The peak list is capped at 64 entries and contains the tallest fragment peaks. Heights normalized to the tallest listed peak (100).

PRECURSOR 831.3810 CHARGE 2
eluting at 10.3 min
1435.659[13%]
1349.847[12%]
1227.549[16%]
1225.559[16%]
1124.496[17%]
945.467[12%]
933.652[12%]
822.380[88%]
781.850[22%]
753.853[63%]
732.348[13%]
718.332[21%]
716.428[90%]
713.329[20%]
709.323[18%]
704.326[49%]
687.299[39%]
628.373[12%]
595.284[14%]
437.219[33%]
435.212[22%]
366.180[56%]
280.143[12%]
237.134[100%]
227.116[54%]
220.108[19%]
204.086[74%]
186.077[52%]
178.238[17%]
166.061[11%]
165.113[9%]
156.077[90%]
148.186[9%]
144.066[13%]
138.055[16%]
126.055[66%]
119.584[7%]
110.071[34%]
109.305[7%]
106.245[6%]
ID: VHEATGHKDHDHAAH
Estimated confidence: firm
Alternatives: none found
PTMs: none
Molecular formula: C69H100N26O23
Calculated mass: 1660.7455 Da
Share of listed intensity explained: 65%
Residues the ladder does not order: K8-D9, H10-D11, H12-A13
Peak assignments: 156.08 = y1+, 227.12 = y2+, 435.21 = y4+, 687.30 = y6+, 1124.50 = y10+, 1225.56 = y11+, 713.33 = y13++, 781.85 = y14++, 237.13 = b2+, 366.18 = b3+, 437.22 = b4+, 595.28 = b6+, 732.35 = b7+, 1227.55 = b11+, 1435.66 = b13+, 718.33 = b13++, 753.85 = b14++, 280.14 = y3-H2O+, 704.33 = y13-H2O++, 709.32 = b13-H2O++, 822.38 = p-H2O++, 110.07 = Imm-H

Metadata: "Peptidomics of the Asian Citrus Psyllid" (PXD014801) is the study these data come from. Source organism: Diaphorina citri. The study develops methods to extract endogenous peptides from the Asian citrus psyllid, the insect vector of the bacteria causing Huanglongbing, and describes its native peptidome with a focus on candidate neuropeptides. Phenol, chloroform/methanol and TCA/acetone extraction methods were compared. Protease treatment was omitted before the peptides were measured. Mass spectrometer used: Orbitrap Fusion Lumos.